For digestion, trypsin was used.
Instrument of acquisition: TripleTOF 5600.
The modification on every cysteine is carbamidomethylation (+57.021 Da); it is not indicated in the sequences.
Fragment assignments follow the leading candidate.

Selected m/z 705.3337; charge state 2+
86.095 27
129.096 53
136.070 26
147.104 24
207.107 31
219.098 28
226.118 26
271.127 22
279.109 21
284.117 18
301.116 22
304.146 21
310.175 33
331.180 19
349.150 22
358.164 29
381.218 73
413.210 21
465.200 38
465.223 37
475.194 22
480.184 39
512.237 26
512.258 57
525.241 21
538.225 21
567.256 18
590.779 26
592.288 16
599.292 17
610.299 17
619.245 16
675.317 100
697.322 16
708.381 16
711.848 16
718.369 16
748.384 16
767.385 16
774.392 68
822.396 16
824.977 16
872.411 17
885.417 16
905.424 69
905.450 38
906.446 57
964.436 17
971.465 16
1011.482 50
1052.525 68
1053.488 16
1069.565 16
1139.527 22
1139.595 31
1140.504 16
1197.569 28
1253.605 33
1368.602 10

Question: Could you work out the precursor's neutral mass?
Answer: 1408.653 Da; that is (m/z − 1.00728) times 2.

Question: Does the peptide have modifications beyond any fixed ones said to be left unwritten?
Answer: No reportable modification.

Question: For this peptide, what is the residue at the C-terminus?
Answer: Lysine, K.

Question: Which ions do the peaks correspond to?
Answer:
- y2, 310.175
- y3, 381.218
- y4, 512.258
- y5, 675.317
- y6, 774.392
- y7, 905.424
- y9, 1139.527
- b6-NH3, 619.245
- internal NSF, 349.150

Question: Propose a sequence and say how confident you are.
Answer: {"GVNSFMVYMAYK": "99%"}

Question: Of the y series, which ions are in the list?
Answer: y2, y3, y4, y5, y6, y7 and y9.

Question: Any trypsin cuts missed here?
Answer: None.

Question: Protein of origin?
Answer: Dihydropyrimidinase-related protein 3 (DPYSL3, Q14195), residues 160 to 171.